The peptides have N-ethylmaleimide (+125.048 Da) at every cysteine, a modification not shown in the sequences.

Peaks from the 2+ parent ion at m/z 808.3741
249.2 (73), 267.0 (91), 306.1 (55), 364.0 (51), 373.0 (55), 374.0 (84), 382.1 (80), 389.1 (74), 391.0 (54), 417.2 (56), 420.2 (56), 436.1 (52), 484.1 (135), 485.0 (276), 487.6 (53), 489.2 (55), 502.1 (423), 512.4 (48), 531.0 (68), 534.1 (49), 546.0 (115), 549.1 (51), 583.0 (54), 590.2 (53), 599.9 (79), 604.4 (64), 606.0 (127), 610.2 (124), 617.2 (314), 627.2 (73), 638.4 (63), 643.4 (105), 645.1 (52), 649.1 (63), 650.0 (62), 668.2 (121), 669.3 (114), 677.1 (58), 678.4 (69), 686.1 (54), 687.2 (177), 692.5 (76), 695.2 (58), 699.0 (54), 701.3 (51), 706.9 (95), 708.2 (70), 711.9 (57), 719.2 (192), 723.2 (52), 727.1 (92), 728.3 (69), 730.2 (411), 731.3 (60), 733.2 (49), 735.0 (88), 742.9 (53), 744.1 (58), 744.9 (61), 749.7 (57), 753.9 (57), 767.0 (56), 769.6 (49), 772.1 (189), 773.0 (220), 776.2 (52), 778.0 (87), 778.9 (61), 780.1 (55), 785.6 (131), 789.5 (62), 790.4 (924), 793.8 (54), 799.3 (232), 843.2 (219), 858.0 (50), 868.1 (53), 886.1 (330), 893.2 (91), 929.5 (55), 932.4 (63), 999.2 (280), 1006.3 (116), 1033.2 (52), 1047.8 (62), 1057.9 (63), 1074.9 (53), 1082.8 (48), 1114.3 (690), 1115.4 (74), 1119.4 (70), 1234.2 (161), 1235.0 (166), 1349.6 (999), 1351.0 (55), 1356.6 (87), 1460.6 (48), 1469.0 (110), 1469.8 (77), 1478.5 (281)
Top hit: HEDCYILDQGGLK
Certainty: 0.99
PTMs: only the fixed ones | Chemical formula: C70H106N18O24S | Mass error: -0.7 ppm | Explained intensity: 47% | Bond coverage: 9 of 12 | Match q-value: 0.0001 | Species: Mus musculus
What each peak is:
374.0 → y4
502.1 → y5
617.2 → y6
730.2 → y7
843.2 → y8
1006.3 → y9
1234.2 → y10
1349.6 → y11
1478.5 → y12
267.0 → b2
382.1 → b3
610.2 → b4
773.0 → b5
886.1 → b6
999.2 → b7
1114.3 → b8
484.1 → y5-H2O
485.0 → y5-NH3
1460.6 → y12-H2O
364.0 → b3-H2O
868.1 → b6-H2O
799.3 → prec-H2O^2
731.3 → y7 isotope
1115.4 → b8 isotope

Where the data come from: The proteins underwent trypsin digestion. MS2 spectra: CID, acquired on Orbitrap Fusion Lumos. Low-resolution MS/MS; allow 0.5 m/z on fragment masses.